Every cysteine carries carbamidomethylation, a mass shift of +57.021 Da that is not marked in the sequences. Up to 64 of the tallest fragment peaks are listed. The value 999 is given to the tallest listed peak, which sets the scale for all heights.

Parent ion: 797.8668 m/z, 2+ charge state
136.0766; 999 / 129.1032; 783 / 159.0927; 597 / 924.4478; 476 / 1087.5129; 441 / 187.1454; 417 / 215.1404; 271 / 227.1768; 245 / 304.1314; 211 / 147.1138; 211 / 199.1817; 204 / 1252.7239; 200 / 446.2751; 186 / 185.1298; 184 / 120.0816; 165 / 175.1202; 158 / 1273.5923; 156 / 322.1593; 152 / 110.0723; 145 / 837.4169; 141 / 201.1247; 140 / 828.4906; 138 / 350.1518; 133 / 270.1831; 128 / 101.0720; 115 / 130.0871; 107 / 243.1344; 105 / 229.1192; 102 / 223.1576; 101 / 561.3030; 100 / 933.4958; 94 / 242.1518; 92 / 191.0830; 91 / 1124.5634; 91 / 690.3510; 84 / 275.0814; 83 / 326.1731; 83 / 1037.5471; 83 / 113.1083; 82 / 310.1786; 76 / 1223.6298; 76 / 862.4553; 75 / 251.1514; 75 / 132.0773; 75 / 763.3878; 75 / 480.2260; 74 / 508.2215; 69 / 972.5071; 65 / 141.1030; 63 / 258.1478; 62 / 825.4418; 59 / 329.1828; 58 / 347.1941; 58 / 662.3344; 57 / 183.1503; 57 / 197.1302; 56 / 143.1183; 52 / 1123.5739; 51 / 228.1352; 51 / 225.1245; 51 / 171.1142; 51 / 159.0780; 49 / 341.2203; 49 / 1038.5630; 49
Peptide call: ASYWYSFEDSALR
Conf.: confident
Lower-ranked matches: -
Formula: C74H99N17O23; Error: +5.7 ppm; Intensity explained: 40%; Bonds covered: 9 of 12; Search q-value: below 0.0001; From protein: Very long-chain fatty acid transport protein (FAT1, Q59NN4); Location: 49-61; Organism: Candida albicans; Residues whose order the peaks leave open: A1-S2, S10-L12
Fragment assignments: 175.1202 (y1), 446.2751 (y4), 561.3030 (y5), 690.3510 (y6), 837.4169 (y7), 924.4478 (y8), 1087.5129 (y9), 1273.5923 (y10), 159.0780 (b2), 508.2215 (b4), 304.1314 (b3-H2O), 480.2260 (a4), 120.0816 (Imm-F), 136.0766 (Imm-Y), 159.0927 (Imm-W)

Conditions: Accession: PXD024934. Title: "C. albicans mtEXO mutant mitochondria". The sample originates from Candida albicans. Digested with trypsin. How were the spectra acquired? On LTQ Orbitrap Elite, using HCD.